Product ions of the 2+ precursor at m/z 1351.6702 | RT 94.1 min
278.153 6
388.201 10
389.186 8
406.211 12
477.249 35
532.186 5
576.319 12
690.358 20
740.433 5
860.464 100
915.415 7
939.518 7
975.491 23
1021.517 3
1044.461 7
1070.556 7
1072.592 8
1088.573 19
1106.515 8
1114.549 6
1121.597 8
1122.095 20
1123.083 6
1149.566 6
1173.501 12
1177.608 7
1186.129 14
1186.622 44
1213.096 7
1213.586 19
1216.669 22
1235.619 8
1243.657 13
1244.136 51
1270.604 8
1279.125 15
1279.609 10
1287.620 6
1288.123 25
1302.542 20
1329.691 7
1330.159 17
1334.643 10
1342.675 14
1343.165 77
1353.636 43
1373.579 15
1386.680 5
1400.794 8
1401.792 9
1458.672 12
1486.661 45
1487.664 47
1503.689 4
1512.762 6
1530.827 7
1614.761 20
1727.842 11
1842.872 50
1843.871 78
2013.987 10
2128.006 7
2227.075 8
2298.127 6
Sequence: TDDEAVQREEEAIKLDGLNVAQMK (confidence 99%)
Chemical formula: C112H188N32O43S; Monoisotopic mass: 2701.3229 Da; Precursor error: +1.1 ppm; Bond coverage: 17 of 23; Protein: Histidine kinase/HSP90-like ATPase domain-containing protein (NEMVEDRAFT_v1g181671, A7RT97); Precursor neutral mass: 2701.326 Da; Order not shown by the fragments: T1-D3, V6-R8, G17-L18, M23-K24
Ions assigned:
278.153: y2+
406.211: y3+
477.249: y4+
576.319: y5+
690.358: y6+
860.464: y8+
975.491: y9+
1088.573: y10+
1216.669: y11+
1400.794: y13+
1121.597: y20++
1186.129: y21++
532.186: b5+
915.415: b8+
1044.461: b9+
1173.501: b10+
1302.542: b11+
1373.579: b12+
1486.661: b13+
1614.761: b14+
1727.842: b15+
1842.872: b16+
1213.096: b22++
388.201: y3-H2O+
389.186: y3-NH3+
1070.556: y10-H2O+
1177.608: y21-NH3++
1458.672: a13+
1342.675: prec-H2O++
1343.165: prec-NH3++
1401.792: y13+ isotope
1487.664: b13+ isotope
1843.871: b16+ isotope

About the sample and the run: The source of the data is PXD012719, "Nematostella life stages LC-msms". Source organism: Nematostella vectensis. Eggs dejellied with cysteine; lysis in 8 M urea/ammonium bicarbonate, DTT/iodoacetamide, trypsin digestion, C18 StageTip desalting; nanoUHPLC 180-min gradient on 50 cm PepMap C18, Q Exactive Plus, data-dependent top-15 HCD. Digestion enzyme: trypsin. Tandem mass spectra were obtained by HCD.